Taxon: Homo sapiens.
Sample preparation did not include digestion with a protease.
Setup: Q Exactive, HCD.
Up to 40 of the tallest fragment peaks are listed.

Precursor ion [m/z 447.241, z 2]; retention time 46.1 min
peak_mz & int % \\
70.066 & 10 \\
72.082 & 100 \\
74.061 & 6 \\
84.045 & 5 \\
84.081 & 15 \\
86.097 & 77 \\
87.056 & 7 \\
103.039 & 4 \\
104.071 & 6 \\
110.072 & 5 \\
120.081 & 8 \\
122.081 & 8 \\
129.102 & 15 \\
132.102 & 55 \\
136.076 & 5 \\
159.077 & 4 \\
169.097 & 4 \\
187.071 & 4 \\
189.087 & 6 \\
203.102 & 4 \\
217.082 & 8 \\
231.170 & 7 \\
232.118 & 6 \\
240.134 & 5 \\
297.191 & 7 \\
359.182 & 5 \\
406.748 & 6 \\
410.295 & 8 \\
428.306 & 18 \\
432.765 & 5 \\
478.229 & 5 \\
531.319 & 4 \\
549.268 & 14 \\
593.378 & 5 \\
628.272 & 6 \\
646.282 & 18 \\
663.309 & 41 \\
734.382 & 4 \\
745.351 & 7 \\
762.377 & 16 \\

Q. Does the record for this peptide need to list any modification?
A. None.

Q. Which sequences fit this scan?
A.
1. KEYGANVL: 99%

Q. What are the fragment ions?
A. {"72.082": "immonium V", "86.097": "immonium L/I", "132.102": "y1", "663.309": "b6", "646.282": "b6-NH3", "762.377": "b7", "84.081": "immonium K-NH3", "549.268": "b5", "87.056": "immonium N", "745.351": "b7-NH3", "231.170": "y2", "240.134": "b2-H2O", "136.076": "immonium Y", "478.229": "b4", "84.045": "immonium E-H2O", "734.382": "a7"}